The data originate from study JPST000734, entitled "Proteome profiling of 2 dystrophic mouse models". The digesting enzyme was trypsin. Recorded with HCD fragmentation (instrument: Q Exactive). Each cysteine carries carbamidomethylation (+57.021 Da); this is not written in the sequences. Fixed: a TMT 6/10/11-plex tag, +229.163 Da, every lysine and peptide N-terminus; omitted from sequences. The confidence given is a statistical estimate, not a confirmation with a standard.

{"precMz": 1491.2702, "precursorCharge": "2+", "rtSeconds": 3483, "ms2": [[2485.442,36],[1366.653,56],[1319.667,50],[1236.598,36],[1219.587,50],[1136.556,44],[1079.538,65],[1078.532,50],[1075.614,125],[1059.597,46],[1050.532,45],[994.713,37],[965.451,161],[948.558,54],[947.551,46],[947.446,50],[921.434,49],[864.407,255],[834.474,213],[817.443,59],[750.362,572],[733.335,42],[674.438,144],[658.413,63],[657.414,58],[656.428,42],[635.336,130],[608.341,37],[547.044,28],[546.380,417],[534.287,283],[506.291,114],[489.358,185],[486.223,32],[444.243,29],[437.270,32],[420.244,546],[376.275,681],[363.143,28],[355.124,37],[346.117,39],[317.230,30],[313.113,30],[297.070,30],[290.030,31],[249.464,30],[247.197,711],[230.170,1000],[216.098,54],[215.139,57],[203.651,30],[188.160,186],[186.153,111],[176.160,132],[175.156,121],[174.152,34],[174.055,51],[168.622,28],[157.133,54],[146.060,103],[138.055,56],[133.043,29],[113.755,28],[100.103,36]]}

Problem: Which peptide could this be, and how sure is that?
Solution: {"W[+3.9949]NTDNTLGTEIAIEDQICQGLK": 0.90}

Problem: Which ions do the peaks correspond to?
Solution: 230.170 whole tag, 376.275 y(1), 750.362 b(4), 420.244 b(1), 546.380 y(3), 534.287 b(2), 864.407 b(5), 834.474 y(5), 489.358 y(2), 965.451 b(6), 674.438 y(4), 635.336 b(3), 1075.614 y(7), 506.291 a(2), 1079.538 b(7) M+1, 817.443 y(5)-NH3, 657.414 y(4)-NH3, 215.139 int. TL, 948.558 y(6) M+1, 216.098 int. NT, 1078.532 b(7), 947.446 b(6)-H2O, 1319.667 y(9), 1219.587 b(9)-NH3, 947.551 y(6), 656.428 y(4)-H2O, 733.335 b(4)-NH3, 346.117 int. CQG, 1236.598 b(9), 133.043 imm C(cam)

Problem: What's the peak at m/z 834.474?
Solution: m/z 834.474 = y(5); the last 5 residues (CQGLK), charge 1+.

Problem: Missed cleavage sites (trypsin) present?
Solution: There are none.

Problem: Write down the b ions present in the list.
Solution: b1, b2, b3, b4, b5, b6, b7 and b9.

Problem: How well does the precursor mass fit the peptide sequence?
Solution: By calculation the m/z is 1491.2682, which means an error of +1.4 ppm.